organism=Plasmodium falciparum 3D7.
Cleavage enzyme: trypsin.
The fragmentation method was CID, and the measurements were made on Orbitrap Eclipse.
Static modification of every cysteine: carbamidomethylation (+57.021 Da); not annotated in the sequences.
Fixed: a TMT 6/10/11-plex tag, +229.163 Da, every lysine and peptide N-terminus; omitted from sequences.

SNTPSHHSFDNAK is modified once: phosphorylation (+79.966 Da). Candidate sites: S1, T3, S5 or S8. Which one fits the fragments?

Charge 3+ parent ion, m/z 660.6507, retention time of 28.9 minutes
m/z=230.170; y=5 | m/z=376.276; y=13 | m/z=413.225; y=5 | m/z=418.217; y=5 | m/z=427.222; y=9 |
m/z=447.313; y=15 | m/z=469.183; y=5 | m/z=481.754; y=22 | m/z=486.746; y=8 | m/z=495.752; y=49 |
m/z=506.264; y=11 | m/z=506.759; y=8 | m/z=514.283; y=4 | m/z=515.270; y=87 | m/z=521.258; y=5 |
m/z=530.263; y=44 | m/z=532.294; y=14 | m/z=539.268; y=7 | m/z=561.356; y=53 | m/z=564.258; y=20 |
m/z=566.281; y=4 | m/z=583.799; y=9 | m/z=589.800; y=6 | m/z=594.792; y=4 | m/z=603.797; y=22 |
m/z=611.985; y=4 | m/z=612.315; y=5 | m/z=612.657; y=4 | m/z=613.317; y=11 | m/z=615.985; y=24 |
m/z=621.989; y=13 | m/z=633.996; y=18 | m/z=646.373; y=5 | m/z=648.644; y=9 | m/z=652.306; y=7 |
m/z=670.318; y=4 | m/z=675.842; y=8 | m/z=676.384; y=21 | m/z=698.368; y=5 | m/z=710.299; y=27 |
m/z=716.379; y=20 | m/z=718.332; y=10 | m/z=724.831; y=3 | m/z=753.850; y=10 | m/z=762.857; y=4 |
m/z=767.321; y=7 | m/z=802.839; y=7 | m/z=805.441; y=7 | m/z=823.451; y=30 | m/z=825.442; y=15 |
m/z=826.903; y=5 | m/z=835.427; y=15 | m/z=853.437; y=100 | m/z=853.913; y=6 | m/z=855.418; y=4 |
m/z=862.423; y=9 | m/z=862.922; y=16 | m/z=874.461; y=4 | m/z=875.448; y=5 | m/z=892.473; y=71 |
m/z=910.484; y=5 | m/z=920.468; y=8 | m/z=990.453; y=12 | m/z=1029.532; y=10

So it is S8: SNTPSHHS(+79.97)FDNAK. With the modification on S8 there is a fit to b7++ at 495.752, y7++ at 564.258 and b6 at 853.437; with it on S5 there is not. The modification must be on S8, not on T3, to fit b7++ at 495.752, y7++ at 564.258 and b6 at 853.437. S8 accounts for b7++ at 495.752, y7++ at 564.258 and b6 at 853.437, which S1 cannot do.

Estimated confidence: 0.99
Fragment matches: 230.170 = cleaved tag, 376.276 = y1, 418.217 = b6-H2O++, 427.222 = b6++, 447.313 = y2, 486.746 = b7-H2O++, 495.752 = b7++, 514.283 = b3-H2O, 515.270 = b3-NH3, 530.263 = b8-H3PO4++, 532.294 = b3, 561.356 = y3, 564.258 = y7++, 583.799 = y8-H3PO4++, 603.797 = b9-H3PO4++, 612.315 = b4-NH3, 675.842 = y10-H3PO4++, 676.384 = y4, 698.368 = b5-H2O, 710.299 = b10++, 716.379 = b5, 718.332 = b11-H3PO4++, 724.831 = y10++, 753.850 = b12-H3PO4++, 767.321 = b11++, 802.839 = b12++, 805.441 = y5-H2O, 823.451 = y5, 825.442 = a6, 835.427 = b6-H2O, 853.437 = b6, 892.473 = y6-H3PO4, 990.453 = y6, 1029.532 = y7-H3PO4